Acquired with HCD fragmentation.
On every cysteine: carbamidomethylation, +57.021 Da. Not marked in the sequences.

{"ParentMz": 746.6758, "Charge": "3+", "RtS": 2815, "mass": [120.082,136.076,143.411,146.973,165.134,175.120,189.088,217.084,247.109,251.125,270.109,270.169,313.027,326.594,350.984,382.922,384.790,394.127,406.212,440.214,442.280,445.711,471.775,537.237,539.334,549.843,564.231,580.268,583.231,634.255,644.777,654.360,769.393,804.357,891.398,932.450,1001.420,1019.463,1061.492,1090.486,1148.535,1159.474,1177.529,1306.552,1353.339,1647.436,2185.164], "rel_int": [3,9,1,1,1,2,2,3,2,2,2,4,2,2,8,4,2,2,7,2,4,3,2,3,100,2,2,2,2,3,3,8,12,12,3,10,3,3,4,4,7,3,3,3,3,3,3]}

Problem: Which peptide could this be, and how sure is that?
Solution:
1. FMMHSGISQASEYDDPPGLR - firm

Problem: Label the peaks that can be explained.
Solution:
120.082,immonium F
136.076,immonium Y
175.120,y1
189.088,internal-SE-28
217.084,internal-SE
251.125,a2
270.169,y5(2+)
394.127,internal-YDD
442.280,y4
537.237,b10-17(2+)
539.334,y5
580.268,b11-18(2+)
634.255,b5
644.777,b12-18(2+)
654.360,y6
769.393,y7
804.357,b7
891.398,b8
932.450,y8
1001.420,b9-18
1019.463,b9
1061.492,y9
1090.486,b10
1148.535,y10
1177.529,b11
1306.552,b12

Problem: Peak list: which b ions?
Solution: b5, b7, b8, b9, b10, b11 and b12.

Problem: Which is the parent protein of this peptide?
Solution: CCR4-NOT transcription complex subunit 1 (CNOT1, A5YKK6), residues 1830 to 1849.

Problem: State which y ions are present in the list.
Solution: y1, y4, y5, y6, y7, y8, y9 and y10.

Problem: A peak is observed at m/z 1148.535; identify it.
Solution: For m/z 1148.535, the assignment is y10: the last 10 residues (SEYDDPPGLR), charge 1+.